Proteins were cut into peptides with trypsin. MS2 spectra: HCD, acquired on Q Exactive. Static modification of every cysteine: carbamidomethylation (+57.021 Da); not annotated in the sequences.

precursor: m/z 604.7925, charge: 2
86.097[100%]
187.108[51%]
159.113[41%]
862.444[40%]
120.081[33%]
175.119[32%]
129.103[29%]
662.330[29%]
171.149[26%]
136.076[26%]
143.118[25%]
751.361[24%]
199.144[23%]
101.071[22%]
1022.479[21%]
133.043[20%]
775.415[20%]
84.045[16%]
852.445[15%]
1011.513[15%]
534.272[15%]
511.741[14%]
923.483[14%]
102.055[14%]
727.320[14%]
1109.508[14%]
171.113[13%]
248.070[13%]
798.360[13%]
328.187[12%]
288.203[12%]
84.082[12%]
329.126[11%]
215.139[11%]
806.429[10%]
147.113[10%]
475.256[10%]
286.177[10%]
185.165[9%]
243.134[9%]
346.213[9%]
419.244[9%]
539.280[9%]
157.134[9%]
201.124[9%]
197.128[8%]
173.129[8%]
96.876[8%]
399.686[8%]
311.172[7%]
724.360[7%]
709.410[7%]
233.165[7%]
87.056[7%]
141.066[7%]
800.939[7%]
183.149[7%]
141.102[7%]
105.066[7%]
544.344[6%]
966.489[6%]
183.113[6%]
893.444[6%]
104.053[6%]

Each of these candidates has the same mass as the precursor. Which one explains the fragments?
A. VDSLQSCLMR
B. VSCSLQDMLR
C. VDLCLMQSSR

The answer is B, VSCSLQDMLR.

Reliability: 99%
Matched peaks: 175.119 is y1 +R, 288.203 is y2 +L, 419.244 is y3 +M, 534.272 is y4 +D, 662.330 is y5 +Q, 775.415 is y6 +L, 862.444 is y7 +S, 1022.479 is y8 +C, 511.741 is y8(2+), 1109.508 is y9 +S, 187.108 is b2 +VS, 329.126 is b3-18, 159.113 is a2, 173.129 is int(SL-28), 183.113 is int(SL-18), 201.124 is int(SL), 248.070 is int(SC), 84.045 is immonium Q-17, 86.097 is immonium L/I, 101.071 is immonium Q, 104.053 is immonium M, 133.043 is immonium C(cam)